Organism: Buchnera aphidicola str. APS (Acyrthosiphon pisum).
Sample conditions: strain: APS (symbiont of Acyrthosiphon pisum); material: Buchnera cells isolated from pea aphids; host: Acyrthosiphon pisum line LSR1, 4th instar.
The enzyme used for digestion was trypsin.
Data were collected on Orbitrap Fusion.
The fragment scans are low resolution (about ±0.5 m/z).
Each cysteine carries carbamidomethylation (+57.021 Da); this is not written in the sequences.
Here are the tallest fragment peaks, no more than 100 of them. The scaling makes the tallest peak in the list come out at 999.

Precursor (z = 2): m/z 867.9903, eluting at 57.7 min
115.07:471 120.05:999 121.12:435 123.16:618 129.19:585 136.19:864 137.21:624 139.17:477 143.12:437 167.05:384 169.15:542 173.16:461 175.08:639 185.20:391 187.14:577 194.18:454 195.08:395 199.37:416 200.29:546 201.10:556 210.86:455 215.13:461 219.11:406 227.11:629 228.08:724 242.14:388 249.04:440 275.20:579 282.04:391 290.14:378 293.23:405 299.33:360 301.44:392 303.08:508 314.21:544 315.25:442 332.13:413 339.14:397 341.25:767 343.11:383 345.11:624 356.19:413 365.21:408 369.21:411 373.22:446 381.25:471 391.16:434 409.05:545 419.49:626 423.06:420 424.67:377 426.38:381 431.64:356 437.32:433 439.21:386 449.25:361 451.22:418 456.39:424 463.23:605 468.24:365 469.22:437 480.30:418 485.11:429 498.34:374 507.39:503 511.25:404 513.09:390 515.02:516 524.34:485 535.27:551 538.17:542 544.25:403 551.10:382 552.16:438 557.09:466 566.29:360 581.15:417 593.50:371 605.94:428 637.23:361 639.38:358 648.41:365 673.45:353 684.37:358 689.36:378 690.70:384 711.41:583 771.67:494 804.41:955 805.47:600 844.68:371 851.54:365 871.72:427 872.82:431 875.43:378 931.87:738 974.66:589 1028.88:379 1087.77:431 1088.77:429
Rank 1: LYEELIAVNVAM(ox)LLK
Match confidence: 90%
Other candidates: none
Molecular formula: C80H135N17O23S
Calculated monoisotopic mass: 1733.9637 Da
Precursor mass error: +1.3 ppm
Intensity explained: 10%
Precursor neutral mass: 1733.966 Da
Assigned peaks:
804.41,y7
136.19,imm Y
805.47,y7 isotope
974.66,y9
535.27,b4
373.22,y3
1087.77,y10
648.41,b5